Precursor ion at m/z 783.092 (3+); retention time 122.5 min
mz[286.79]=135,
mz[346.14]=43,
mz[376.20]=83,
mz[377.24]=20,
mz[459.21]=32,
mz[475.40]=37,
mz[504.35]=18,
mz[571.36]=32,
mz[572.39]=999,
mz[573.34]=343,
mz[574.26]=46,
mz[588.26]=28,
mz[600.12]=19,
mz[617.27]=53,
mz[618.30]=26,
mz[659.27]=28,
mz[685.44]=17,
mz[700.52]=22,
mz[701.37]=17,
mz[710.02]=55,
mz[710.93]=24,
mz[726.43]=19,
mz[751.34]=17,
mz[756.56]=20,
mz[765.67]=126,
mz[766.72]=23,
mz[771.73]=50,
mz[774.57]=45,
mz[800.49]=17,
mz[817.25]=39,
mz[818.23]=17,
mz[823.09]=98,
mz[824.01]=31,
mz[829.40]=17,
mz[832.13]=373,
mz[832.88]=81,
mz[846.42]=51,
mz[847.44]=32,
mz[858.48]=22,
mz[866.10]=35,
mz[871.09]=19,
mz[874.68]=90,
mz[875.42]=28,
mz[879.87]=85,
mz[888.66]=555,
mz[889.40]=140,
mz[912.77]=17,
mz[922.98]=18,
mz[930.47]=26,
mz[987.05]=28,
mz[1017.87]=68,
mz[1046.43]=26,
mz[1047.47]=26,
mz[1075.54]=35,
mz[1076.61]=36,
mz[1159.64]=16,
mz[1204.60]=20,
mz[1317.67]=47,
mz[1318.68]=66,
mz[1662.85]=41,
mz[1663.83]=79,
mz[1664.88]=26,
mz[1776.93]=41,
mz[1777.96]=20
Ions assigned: 376.20 [y1 +K[TMT6plex]]; 475.40 [y2 +V]; 572.39 [y3 +P]; 286.79 [y3(2+)]; 685.44 [y4 +I]; 800.49 [y5 +D]; 866.10 [y13(2+)]; 617.27 [b5]; 846.42 [b7 +TQ]; 1075.54 [b9 +TQ]; 1204.60 [b10 +E]; 1317.67 [b11 +I]; 659.27 [b11(2+)]; 710.02 [b12(2+) +T]; 774.57 [b13(2+) +E]; 1662.85 [b14 +D]; 832.13 [b14(2+)]; 888.66 [b15(2+) +I]; 765.67 [b13-H2O(2+)]; 823.09 [b14-H2O(2+)]; 879.87 [b15-H2O(2+) or b15-NH3(2+)]; 377.24 [y1+i]; 573.34 [y3+i]; 618.30 [b5+i]; 847.44 [b7+i]
Putative peptide: LFLNETQTQEITEDIPVK[TMT6plex]
Assignment confidence: 0.99
Elemental formula: C102[13C]4H172N23[15N]O35 | Explained intensity: 71% | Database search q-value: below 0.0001 | Taxon: Homo sapiens

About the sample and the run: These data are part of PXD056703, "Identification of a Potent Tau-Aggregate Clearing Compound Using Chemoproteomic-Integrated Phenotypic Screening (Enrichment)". Species: Homo sapiens. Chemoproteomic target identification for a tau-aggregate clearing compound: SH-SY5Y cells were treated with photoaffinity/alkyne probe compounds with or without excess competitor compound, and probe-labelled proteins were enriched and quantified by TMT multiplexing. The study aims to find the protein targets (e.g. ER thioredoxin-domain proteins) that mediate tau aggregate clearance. Sample conditions: strain: SH-SY5Y; material: cell lysate; extract: streptavidin enrichment of probe-labelled proteins. Digested with trypsin. Fragmentation by CID; spectra measured on Orbitrap Fusion Lumos. Fragment masses are of low resolution, good to about 0.5 m/z.